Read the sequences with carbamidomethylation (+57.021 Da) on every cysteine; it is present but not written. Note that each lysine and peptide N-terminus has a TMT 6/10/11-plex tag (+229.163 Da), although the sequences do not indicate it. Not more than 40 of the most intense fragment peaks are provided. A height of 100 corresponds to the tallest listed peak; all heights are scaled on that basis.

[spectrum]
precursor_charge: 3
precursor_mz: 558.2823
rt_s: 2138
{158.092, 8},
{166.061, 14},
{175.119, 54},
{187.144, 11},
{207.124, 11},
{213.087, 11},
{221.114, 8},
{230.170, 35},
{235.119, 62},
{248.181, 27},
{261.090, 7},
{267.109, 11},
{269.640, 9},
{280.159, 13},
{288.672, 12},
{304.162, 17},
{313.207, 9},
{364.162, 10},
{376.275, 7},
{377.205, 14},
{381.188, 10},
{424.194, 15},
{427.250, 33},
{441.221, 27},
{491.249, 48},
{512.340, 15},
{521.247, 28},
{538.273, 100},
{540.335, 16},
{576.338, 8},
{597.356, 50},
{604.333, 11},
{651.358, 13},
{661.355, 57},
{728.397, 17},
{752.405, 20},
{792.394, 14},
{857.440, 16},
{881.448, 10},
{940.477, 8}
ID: M[+15.9949]NIGMETLPHER
Match confidence: firm
Mods: oxidation on M1 | Theoretical neutral mass: 1671.8276 Da | Precursor mass error: -1.5 ppm | Intensity explained: 84% | Cleavages seen: 11 of 11 | Residues whose order the peaks leave open: none
Ions assigned:
  538.273 y4
  235.119 internal PH
  661.355 b4
  175.119 y1
  597.356 b4-CH4SO
  491.249 b2
  230.170 intact tag
  427.250 b2-CH4SO
  521.247 y4-NH3
  441.221 y3
  752.405 y6
  304.162 y2
  728.397 b5-CH4SO
  540.335 b3-CH4SO
  857.440 b6-CH4SO
  424.194 y3-NH3
  377.205 b1
  792.394 b5
  651.358 y5
  267.109 internal HE
  207.124 internal PH-CO
  604.333 b3
  881.448 y7
  364.162 internal PHE
  269.640 y4++
  576.338 a3
  158.092 y1-NH3
  221.114 y3++
  261.090 internal ME

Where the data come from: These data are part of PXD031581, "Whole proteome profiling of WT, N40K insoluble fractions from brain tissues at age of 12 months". Sample origin: Mus musculus. Sample conditions: run type: fraction series; material: hippocampus; time: 12 months of age; extract: RIPA-insoluble fraction (8 M urea, 2% SDS); tmt mix: wild type and N40K transgenic; fraction: 33. Proteins were digested with trypsin. Fragmentation by HCD; spectra measured on Q Exactive HF.